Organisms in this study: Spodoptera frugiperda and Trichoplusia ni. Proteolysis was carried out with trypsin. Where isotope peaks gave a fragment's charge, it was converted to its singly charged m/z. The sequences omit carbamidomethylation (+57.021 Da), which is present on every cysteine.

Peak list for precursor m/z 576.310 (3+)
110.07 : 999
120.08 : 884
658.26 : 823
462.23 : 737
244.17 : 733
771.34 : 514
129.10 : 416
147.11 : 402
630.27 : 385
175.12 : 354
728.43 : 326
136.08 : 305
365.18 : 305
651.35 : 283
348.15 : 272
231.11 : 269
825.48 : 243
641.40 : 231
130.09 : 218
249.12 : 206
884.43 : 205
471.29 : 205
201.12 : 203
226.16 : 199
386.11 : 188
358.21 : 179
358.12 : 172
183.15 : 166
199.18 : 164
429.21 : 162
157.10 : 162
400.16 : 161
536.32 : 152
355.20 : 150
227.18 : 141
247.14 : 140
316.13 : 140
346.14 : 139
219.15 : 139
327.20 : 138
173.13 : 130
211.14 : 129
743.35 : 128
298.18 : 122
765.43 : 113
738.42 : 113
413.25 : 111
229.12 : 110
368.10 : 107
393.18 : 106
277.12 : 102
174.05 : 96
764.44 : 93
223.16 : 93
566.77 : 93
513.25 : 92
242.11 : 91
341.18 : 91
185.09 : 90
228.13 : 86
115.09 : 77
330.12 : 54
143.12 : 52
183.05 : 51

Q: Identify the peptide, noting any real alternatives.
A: EFDFHLLPSGIINPK
Conf.: 99%

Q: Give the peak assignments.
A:
ion	m/z
imm H	110.07
imm F	120.08
y1-H2O	129.10
y1-NH3	130.09
y1	147.11
internal-PS-CO	157.10
internal-LP-CO	183.15
internal-PS	185.09
internal-LL-CO	199.18
internal-LP	211.14
y2-H2O	226.16
internal-LL	227.18
internal-IN	228.13
internal-PSG	242.11
y2	244.17
a2	249.12
b2	277.12
internal-LPS	298.18
y3-NH3	341.18
internal-LPSG	355.20
y3	358.21
internal-DFH	400.16
y8 2+	413.25
y4	471.29
y6	641.40
b5-H2O	658.26
y7	728.43
b6-H2O	771.34
y8	825.48
b7-H2O	884.43

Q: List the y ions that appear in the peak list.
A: y1, y2, y3, y4, y6, y7 and y8.

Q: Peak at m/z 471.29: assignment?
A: The peak at m/z 471.29 is the ion y4, which here means the last 4 residues (INPK), charge 1+.

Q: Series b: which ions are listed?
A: b2.